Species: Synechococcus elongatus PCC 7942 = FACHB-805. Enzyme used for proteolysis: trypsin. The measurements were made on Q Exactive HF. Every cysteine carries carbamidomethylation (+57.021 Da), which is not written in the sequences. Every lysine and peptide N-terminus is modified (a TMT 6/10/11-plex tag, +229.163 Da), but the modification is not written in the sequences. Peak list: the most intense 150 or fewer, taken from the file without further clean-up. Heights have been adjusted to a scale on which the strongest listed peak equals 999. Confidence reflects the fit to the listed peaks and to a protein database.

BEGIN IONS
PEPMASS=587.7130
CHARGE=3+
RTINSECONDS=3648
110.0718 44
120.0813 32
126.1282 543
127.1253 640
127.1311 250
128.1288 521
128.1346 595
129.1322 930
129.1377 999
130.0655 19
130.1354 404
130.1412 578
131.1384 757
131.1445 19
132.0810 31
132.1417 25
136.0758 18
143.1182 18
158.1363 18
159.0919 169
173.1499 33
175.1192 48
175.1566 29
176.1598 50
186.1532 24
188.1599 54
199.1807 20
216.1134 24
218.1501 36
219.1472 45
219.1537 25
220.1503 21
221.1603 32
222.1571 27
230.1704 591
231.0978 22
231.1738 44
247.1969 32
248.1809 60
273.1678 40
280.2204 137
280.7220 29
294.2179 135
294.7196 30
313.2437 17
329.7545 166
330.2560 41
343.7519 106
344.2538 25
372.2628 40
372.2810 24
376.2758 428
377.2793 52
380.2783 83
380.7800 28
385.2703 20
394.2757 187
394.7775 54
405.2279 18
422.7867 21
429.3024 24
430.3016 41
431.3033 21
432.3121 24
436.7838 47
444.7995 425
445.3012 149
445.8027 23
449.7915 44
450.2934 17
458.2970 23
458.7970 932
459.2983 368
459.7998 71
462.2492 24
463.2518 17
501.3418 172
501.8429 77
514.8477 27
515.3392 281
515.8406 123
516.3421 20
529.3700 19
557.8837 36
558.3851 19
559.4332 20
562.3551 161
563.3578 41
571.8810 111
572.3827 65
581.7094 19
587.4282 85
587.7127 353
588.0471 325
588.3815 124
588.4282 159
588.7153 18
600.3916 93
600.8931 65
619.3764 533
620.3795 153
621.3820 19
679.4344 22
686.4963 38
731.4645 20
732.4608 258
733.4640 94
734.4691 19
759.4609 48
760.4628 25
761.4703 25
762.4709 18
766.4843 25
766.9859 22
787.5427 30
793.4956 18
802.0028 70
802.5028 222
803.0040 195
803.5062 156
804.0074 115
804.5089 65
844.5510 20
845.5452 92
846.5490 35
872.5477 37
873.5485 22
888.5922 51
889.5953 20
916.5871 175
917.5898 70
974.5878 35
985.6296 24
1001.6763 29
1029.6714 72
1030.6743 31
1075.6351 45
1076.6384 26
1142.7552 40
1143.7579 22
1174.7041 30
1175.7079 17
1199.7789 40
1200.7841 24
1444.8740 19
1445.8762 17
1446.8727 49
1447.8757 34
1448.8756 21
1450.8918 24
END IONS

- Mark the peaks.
  126.1282 -> reporter ion, 127.1253 -> reporter ion, 127.1311 -> reporter ion, 128.1288 -> reporter ion, 128.1346 -> reporter ion, 129.1322 -> reporter ion, 129.1377 -> reporter ion, 130.1354 -> reporter ion, 130.1412 -> reporter ion, 131.1384 -> reporter ion, 131.1445 -> reporter ion, 132.1417 -> reporter ion M+1, 159.0919 -> immonium W, 230.1704 -> tag ion, 231.0978 -> TE internal, 231.1738 -> tag ion M+1, 273.1678 -> y2-NH3²⁺, 294.2179 -> b1²⁺, 294.7196 -> b1²⁺ M+1, 343.7519 -> b2²⁺, 344.2538 -> b2²⁺ M+1, 376.2758 -> y1, 377.2793 -> y1 M+1, 385.2703 -> b3-H2O²⁺, 394.2757 -> b3²⁺, 394.7775 -> b3²⁺ M+1, 449.7915 -> b4-H2O²⁺, 450.2934 -> b4-H2O²⁺ M+1, 458.7970 -> b4²⁺, 459.2983 -> b4²⁺ M+1, 459.7998 -> b4²⁺ M+2, 515.3392 -> b5²⁺, 515.8406 -> b5²⁺ M+1, 516.3421 -> b5²⁺ M+2, 559.4332 -> a1, 562.3551 -> y2, 563.3578 -> y2 M+1, 571.8810 -> b6²⁺, 572.3827 -> b6²⁺ M+1, 581.7094 -> p-H2O³⁺, 587.7127 -> p³⁺, 588.0471 -> p³⁺ M+1, 588.3815 -> p³⁺ M+2, 588.7153 -> p³⁺ M+3, 600.3916 -> b7²⁺, 600.8931 -> b7²⁺ M+1, 619.3764 -> y3, 620.3795 -> y3 M+1, 621.3820 -> y3 M+2, 686.4963 -> b2, 732.4608 -> y4, 733.4640 -> y4 M+1, 734.4691 -> y4 M+2, 787.5427 -> b3, 845.5452 -> y5, 846.5490 -> y5 M+1, 888.5922 -> a4, 889.5953 -> a4 M+1, 916.5871 -> b4, 917.5898 -> b4 M+1, 974.5878 -> y6, 1001.6763 -> a5, 1029.6714 -> b5, 1030.6743 -> b5 M+1, 1075.6351 -> y7, 1076.6384 -> y7 M+1, 1142.7552 -> b6, 1143.7579 -> b6 M+1, 1174.7041 -> y8, 1175.7079 -> y8 M+1, 1199.7789 -> b7, 1200.7841 -> b7 M+1

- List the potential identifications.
  KVTEILGWK
Reliability: 0.99

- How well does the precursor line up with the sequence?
  The computed m/z is 587.7129; the error is therefore +0.2 ppm.